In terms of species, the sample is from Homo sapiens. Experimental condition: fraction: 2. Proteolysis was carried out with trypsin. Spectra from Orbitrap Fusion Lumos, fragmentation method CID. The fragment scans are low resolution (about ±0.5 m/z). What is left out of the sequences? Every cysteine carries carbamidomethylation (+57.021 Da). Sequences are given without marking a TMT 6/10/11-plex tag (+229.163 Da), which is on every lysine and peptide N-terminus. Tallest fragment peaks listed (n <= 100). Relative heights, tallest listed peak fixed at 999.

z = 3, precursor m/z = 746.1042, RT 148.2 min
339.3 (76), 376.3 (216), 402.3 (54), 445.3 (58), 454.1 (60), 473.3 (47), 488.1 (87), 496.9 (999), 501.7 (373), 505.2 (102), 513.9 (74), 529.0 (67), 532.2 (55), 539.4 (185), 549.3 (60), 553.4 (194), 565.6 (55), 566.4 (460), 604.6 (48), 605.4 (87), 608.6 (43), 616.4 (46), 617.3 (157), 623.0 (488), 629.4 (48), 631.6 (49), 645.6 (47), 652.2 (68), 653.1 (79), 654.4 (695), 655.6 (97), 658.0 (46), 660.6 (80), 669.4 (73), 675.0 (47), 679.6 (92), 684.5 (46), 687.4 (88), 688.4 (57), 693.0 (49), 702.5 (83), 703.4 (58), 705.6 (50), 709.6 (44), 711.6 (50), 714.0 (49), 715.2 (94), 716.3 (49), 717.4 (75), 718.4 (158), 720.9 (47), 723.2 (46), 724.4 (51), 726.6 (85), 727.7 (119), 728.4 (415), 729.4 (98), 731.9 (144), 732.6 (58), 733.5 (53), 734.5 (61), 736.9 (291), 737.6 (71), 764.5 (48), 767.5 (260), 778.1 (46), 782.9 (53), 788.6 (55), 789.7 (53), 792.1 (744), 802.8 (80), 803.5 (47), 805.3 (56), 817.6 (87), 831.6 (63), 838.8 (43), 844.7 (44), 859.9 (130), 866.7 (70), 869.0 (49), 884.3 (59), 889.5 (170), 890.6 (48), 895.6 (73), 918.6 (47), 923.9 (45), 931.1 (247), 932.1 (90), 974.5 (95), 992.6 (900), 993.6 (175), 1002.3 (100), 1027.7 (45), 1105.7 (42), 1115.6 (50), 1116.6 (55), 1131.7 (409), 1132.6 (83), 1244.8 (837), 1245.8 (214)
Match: VGLGLGYLELPQIN[+0.9840]YK
Probability correct: 99%
Modified residues: deamidation on N14
Chemical formula: C100[13C]8H172N20[15N]2O28
Error: -0.6 ppm
Intensity explained: 60%
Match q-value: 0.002
Protein match: Protein flightless-1 homolog (FLII, Q13045)
Location: 731-746
Protein's organism: Homo sapiens
Neutral mass: 2235.291 Da
Order taken from the database: V1-L5, G6-Y7
Peak annotations: 376.3 [y1 +K], 539.4 [y2 +Y], 654.4 [y3 +N[+0.9840]], 767.5 [y4 +I], 895.6 [y5 +Q], 992.6 [y6 +P], 496.9 [y6 2+], 1105.7 [y7 +L], 553.4 [y7 2+], 669.4 [b5], 889.5 [b7 +GY], 501.7 [b8 2+ +L], 1131.7 [b9 +E], 566.4 [b9 2+], 1244.8 [b10 +L], 623.0 [b10 2+], 792.1 [b13 2+ +PQI], 931.1 [b15 2+ +N[+0.9840]Y], 974.5 [y6-H2O], 726.6 [b12-H2O 2+ or b6], 655.6 [y3 isotope], 890.6 [b7 isotope], 993.6 [y6 isotope], 1132.6 [b9 isotope], 1245.8 [b10 isotope]